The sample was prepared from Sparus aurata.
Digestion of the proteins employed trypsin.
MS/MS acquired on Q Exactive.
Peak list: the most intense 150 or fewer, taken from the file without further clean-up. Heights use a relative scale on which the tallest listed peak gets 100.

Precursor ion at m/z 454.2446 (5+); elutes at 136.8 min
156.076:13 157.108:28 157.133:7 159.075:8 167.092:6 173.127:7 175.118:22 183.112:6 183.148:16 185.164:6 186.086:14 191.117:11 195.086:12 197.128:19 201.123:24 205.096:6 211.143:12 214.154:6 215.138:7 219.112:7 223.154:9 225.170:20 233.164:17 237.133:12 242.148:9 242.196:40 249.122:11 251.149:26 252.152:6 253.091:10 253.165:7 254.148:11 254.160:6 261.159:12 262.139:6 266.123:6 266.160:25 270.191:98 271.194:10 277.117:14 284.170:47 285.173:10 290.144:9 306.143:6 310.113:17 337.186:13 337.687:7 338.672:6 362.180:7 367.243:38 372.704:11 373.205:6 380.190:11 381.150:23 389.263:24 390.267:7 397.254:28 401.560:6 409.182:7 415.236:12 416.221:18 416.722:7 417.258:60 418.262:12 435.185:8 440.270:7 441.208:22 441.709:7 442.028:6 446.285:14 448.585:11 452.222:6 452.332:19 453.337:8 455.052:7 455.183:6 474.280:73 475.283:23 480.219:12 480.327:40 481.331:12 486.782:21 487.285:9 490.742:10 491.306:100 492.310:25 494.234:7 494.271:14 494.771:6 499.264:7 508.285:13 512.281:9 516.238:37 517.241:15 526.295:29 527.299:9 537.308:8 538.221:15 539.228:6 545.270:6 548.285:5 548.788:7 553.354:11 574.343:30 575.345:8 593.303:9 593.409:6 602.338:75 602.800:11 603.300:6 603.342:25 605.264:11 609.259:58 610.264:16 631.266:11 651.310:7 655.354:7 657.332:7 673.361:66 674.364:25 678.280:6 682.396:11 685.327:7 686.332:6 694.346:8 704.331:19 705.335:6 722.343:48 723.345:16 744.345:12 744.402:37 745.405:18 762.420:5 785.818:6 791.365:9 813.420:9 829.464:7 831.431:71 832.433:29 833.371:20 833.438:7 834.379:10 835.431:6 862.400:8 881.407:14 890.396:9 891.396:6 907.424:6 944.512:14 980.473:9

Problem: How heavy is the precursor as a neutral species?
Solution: Mass (neutral) 2266.187 Da, computed as (m/z − 1.00728) × 5.

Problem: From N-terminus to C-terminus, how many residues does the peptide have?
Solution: A total of 20 residues.

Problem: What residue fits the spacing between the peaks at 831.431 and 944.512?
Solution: The interval measures 113.081 and matches leucine or isoleucine (L/I), residue mass 113.084.

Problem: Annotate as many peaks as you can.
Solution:
b2 270.19
b5 602.34
b4 474.28
y7 831.43
y5 673.36
b3 417.26
y2 284.17
a2 242.20
y6 744.40
a5 574.34
y4 526.30
y7 isotope 832.43
y3 397.25
y2-H2O 266.16
y5 isotope 674.36
b5 isotope 603.34
a3 389.26
b4 isotope 475.28
internal AGHD 381.15
y7²⁺ 416.22
y6 isotope 745.41
internal GHD 310.11
a4 446.29
y8 944.51
y4-H2O 508.29
y5²⁺ 337.19
b3 isotope 418.26
internal ELH 380.19
y6²⁺ 372.70
b2 isotope 271.19
y2 isotope 285.17
y7-H2O 813.42
internal LAG 242.15
y4 isotope 527.30
a5 isotope 575.35
internal SAFE 435.19
y7²⁺ isotope 416.72
internal GHDV 409.18
y5-H2O 655.35
b2-NH3 253.17
b10²⁺ isotope 548.79
internal ELH-H2O 362.18
a3 isotope 390.27
y7 2nd isotope 833.44
y5²⁺ isotope 337.69
internal AGH 266.12
y6²⁺ isotope 373.21
internal SAF 306.14
b10²⁺ 548.29

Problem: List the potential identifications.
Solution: RLFGQLAGHDVEISAFELHK
Confidence in the match: high
Could also be: none close

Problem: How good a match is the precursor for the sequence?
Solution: The expected m/z is 454.2444, making the error +0.3 ppm.